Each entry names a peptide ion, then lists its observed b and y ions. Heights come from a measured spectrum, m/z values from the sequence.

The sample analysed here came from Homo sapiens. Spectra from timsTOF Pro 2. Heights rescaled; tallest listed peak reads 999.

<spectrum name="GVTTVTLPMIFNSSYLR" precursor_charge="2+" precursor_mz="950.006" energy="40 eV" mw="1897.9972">
<MZ>288.203 359.193 458.261 559.309 672.393 886.442 1227.619 1340.703 1441.751</MZ>
<intensity>728 588 756 467 999 177 401 523 439</intensity>
<ion>"y2" "b4" "b5" "b6" "b7" "y7" "y10" "y11" "y12"</ion>
</spectrum>

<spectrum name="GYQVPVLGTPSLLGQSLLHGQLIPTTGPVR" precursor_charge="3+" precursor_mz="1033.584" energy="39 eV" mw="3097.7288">
<MZ>349.151 371.240 448.219 541.322 644.340 727.410 757.424 840.494 915.493 1092.629 1143.152 1171.663 1186.670 1228.205 1326.266 1375.800</MZ>
<intensity>981 883 981 428 384 526 464 455 187 963 357 562 473 526 562 999</intensity>
<ion>"b3" "y3" "b4" "y10++" "b6" "y7" "b7" "y8" "b9" "y21++" "y22++" "y23++" "b23++" "y24++" "y26++" "y27++"</ion>
</spectrum>

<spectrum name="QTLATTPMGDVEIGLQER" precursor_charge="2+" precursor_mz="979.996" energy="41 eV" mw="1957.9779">
<MZ>343.198 414.235 515.282 545.304 616.330 844.423 844.452 943.521 1115.540 1343.662 1527.772 1545.758</MZ>
<intensity>545 830 895 117 830 688 999 675 454 143 506 117</intensity>
<ion>"b3" "b4" "b5" "y4" "b6" "b8" "y7" "y8" "b11" "y12" "b15" "y14"</ion>
</spectrum>

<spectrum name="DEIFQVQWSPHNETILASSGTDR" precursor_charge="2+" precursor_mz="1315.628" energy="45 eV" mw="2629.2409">
<MZ>622.279 633.288 732.356 806.400 1020.532</MZ>
<intensity>512 999 767 390 560</intensity>
<ion>"y6" "b5" "b6" "y8" "y10"</ion>
</spectrum>

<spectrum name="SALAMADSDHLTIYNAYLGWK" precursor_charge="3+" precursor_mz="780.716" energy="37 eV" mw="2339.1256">
<MZ>272.160 343.198 390.214 474.238 503.298 545.275 666.361 737.398 797.407 840.923 851.441 898.436 933.955 999.475 1014.504 1034.994 1091.536 1127.588 1228.636 1326.636 1341.720 1680.838</MZ>
<intensity>999 865 559 732 904 330 189 401 157 488 150 252 433 425 181 409 732 385 401 322 181 401</intensity>
<ion>"b3" "b4" "y3" "b5" "y4" "b6" "y5" "y6" "y13++" "y14++" "y7" "y15++" "y16++" "y17++" "y8" "y18++" "y19++" "y9" "y10" "b13" "y11" "y14"</ion>
</spectrum>